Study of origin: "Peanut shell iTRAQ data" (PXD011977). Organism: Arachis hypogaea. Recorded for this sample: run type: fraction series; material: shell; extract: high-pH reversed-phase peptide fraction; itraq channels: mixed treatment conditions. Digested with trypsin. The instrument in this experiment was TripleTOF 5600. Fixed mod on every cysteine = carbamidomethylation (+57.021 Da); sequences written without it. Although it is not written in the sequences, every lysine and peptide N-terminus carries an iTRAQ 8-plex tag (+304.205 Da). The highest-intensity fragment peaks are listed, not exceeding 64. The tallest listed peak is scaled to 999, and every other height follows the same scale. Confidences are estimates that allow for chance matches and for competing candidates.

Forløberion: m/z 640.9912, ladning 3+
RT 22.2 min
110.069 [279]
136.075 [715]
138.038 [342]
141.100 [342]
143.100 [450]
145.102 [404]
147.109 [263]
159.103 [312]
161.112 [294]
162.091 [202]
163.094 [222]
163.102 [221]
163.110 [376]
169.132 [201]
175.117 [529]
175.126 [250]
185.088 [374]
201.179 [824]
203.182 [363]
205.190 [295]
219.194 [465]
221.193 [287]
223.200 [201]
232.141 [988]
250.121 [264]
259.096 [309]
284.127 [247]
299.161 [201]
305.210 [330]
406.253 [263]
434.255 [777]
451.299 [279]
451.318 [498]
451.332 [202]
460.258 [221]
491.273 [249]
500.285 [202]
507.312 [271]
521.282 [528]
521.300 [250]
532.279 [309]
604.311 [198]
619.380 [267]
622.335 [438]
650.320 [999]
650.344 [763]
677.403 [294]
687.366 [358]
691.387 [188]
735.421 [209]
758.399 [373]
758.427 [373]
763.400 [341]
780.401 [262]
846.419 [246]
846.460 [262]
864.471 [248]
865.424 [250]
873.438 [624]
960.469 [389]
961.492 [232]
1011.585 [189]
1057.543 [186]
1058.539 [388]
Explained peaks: 175.117 -> y1, 232.141 -> y2, 460.258 -> y4, 687.366 -> y6, 758.427 -> y7, 873.438 -> y8, 960.469 -> y9, 1057.543 -> y10, 434.255 -> b1, 521.282 -> b2, 650.320 -> b3, 763.400 -> b4, 864.471 -> b5, 846.460 -> b5-H2O, 406.253 -> a1, 622.335 -> a3, 735.421 -> a4, 305.210 -> cleaved tag
Interpretation: ESELTPSN(+0.98)ANILDGR, 98%
Mods: deamidation on N8 | Molecular formula: C73[13C]7H133N22[15N]O31 | Mass error: -11.7 ppm | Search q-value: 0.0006